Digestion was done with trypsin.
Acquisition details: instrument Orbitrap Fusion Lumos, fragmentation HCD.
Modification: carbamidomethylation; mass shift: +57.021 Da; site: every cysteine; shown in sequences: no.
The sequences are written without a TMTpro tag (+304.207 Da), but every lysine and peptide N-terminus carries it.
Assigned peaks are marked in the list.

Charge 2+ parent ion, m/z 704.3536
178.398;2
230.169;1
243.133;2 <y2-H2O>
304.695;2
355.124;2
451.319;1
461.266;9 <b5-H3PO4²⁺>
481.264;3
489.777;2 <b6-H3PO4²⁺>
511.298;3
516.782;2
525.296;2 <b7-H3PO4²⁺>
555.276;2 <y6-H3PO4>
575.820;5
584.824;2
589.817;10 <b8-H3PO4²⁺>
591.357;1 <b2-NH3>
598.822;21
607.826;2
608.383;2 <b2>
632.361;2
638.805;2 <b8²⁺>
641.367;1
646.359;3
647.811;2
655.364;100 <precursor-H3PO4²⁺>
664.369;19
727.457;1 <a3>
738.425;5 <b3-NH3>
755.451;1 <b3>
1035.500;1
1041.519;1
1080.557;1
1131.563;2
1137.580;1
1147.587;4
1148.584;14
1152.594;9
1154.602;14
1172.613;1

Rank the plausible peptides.
1. FRFPS(ph)GAEL, 99%

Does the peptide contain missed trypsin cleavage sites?
1, namely after R2.

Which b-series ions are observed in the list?
b2, b3 and b8.